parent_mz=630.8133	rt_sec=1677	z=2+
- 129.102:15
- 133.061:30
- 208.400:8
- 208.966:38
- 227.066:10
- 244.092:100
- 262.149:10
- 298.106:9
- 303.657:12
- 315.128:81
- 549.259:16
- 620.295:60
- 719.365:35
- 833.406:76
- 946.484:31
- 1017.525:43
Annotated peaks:
262.149,y2
549.259,y5
620.295,y6
719.365,y7
833.406,y8
946.484,y9
1017.525,y10
244.092,b2
315.128,b3
227.066,b2-NH3
Proposed peptide: DQALNVATGESR [99%]
Molecular formula: C50H85N17O21 | Precursor error: +1.2 ppm | Cleavages seen: 7 of 11 | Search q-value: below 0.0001

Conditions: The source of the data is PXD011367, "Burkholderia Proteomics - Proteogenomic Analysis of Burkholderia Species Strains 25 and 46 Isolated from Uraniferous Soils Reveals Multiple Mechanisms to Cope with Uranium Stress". Species sampled: Burkholderia sp. H5.7(2011). Sample details: strain: SRS-46; genome: SAMN08567954; material: cells; treatment: uranyl nitrate; dose: 1000 µM uranium; time: 1 day; medium: 4 M medium with 0.04% yeast extract. The protein sample was treated with trypsin for digestion. Note that the instrument was Q Exactive.